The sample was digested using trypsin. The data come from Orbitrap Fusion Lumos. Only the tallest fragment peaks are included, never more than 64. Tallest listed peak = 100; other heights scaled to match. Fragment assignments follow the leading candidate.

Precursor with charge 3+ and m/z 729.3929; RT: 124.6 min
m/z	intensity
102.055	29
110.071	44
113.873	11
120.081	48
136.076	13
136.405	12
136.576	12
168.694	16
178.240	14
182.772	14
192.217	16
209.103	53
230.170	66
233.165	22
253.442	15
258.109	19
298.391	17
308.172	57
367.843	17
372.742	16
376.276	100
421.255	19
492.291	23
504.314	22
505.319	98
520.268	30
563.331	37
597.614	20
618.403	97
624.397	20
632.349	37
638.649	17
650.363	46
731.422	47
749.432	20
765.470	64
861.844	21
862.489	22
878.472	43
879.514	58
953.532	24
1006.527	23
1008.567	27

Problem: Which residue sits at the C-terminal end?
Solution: Lysine (K)

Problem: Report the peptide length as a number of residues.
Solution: 18 residues.

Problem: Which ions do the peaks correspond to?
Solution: y1 +K[TMT6plex] at 376.276; y2 +E at 505.319; y3 +L at 618.403; y4 +F at 765.470; y5 +N at 879.514; y6 +E at 1008.567; b2 +AH at 209.103; b3 +V at 308.172; b4 +L at 421.255; b5 +A at 492.291; b6 +A at 563.331; b7 +S at 650.363; b8 +V at 749.432; b9 +E at 878.472; b10 +Q at 1006.527; y5-17 at 862.489; b7-18 at 632.349; b8-18 at 731.422; EQ internal at 258.109; imm E at 102.055; imm H at 110.071; imm F at 120.081; intact tag at 230.170

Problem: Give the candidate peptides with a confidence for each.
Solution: AHVLAASVEQATENFLEK[TMT6plex]
Probability: 0.99